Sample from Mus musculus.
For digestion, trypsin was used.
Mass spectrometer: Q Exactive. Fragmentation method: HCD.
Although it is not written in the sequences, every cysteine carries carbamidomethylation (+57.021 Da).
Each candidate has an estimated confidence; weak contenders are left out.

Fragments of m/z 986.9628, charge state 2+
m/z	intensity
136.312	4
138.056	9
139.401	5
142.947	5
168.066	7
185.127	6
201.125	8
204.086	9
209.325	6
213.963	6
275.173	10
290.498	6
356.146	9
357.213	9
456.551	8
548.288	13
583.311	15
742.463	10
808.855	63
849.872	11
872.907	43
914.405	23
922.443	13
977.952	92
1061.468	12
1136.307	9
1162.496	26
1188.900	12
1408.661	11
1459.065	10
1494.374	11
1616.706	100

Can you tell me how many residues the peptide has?
It has 16 residues.

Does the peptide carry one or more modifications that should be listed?
No.

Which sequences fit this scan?
EVKPEEVTCSEHCLQK (confident, 99%)

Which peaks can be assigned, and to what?
| m/z | ion |
|---|---|
| 201.13 | a(2) |
| 275.17 | y(2) |
| 356.15 | internal-PEE |
| 357.21 | b(3) |
| 548.29 | y(4) |
| 583.31 | b(5) |
| 808.86 | y(13)++ |
| 849.87 | b(14)++ |
| 872.91 | y(14)++ |
| 922.44 | y(15)++ |
| 977.95 | precursor-H2O++ |
| 1061.47 | y(8) |
| 1162.50 | y(9) |
| 1616.71 | y(13) |

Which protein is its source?
Mitochondrial import inner membrane translocase subunit Tim9 (Timm9, Q9WV98), residues 40 to 55.

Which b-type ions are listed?
b3, b5 and b14.